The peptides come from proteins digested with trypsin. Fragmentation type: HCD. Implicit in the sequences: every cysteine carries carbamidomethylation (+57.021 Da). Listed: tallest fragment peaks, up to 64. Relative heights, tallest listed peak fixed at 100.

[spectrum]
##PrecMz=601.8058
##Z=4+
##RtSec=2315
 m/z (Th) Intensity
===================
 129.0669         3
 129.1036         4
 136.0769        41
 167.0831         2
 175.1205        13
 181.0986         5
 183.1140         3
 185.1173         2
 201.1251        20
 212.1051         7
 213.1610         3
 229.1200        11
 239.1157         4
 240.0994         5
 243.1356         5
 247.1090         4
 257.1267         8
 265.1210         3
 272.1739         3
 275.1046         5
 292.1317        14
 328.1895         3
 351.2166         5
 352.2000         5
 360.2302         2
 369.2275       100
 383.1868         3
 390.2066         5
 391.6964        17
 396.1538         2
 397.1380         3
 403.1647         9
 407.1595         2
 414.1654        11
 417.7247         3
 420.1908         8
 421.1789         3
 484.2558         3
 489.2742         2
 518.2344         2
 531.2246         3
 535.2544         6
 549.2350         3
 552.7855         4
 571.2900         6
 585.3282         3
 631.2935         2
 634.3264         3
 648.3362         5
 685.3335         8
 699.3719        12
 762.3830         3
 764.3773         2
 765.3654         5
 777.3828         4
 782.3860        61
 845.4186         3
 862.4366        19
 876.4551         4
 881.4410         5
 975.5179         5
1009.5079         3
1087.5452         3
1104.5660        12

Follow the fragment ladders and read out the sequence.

Precursor m/z = 601.8058, charge = 4+, neutral mass = 2403.194 Da.

Starting from water plus a proton (19.018), the y series reads from the C-terminus:
y1 175.1205: +156.1027 = R
y2 272.1739: +97.0534 = P
y3 369.2275: +97.0536 = P
y4 484.2558: +115.0283 = D
y5 571.2900: +87.0342 = S
y6 685.3335: +114.0435 = N
y7 782.3860: +97.0525 = P
y9 1009.5079: +227.1219 = a gap that may be A + R, or L/I + N, or Q + V (this step gives no order)
Intact peptide (MH+) less the final y ion: 1394.69 = a gap of unknown composition

With a proton (1.007) as the starting point, the b ladder from the N-terminus reads:
b2 229.1200: +228.1127 = a gap that may be D + L/I, or E + V, or M + P (this step gives no order)
b3 328.1895: +99.0695 = V
b5 585.3282: +257.1387 = a gap that may be E + K, or R + T (this step gives no order)
b6 699.3719: +114.0437 = N
b7 862.4366: +163.0647 = Y
b8 975.5179: +113.0813 = L/I
b9 1104.5660: +129.0481 = E

Joining the ladders at b 1104.5660 and y 1009.5079: 291.13 = a gap that may be Q + Y (this step gives no order)

Reading, N- to C-terminus: {228.1127}V{257.1387}NYLE{291.13}{227.1219}PNSDPPR (unresolved stretches are given as masses). I and L are not distinguished.

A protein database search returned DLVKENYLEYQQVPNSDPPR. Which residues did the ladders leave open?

DL accounts for the 228.1127 gap (calc. 228.111).
KE accounts for the 257.1387 gap (calc. 257.138).
YQ accounts for the 291.13 gap (calc. 291.122).
QV accounts for the 227.1219 gap (calc. 227.127).
Peptide mass: 2403.171 Da (calculated).

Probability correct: 99%
Marked peaks: 136.0769 Imm-Y; 175.1205 y1; 185.1173 y3(2+); 201.1251 a2; 212.1051 internal-PN; 213.1610 internal-LV; 229.1200 b2; 243.1356 internal-LE; 257.1267 internal-QQ; 272.1739 y2; 292.1317 internal-YQ; 328.1895 b3; 351.2166 y3-H2O; 352.2000 y3-NH3; 369.2275 y3; 383.1868 y7-NH3(2+); 391.6964 y7(2+); 407.1595 internal-ENY; 414.1654 internal-PNSD; 420.1908 internal-YQQ; 484.2558 y4; 535.2544 internal-KENY; 549.2350 internal-EYQQ; 552.7855 b9(2+); 571.2900 y5; 585.3282 b5; 685.3335 y6; 699.3719 b6; 762.3830 b12(2+); 764.3773 y7-H2O; 765.3654 y7-NH3; 782.3860 y7; 845.4186 b7-NH3; 862.4366 b7; 975.5179 b8; 1009.5079 y9; 1087.5452 b9-NH3; 1104.5660 b9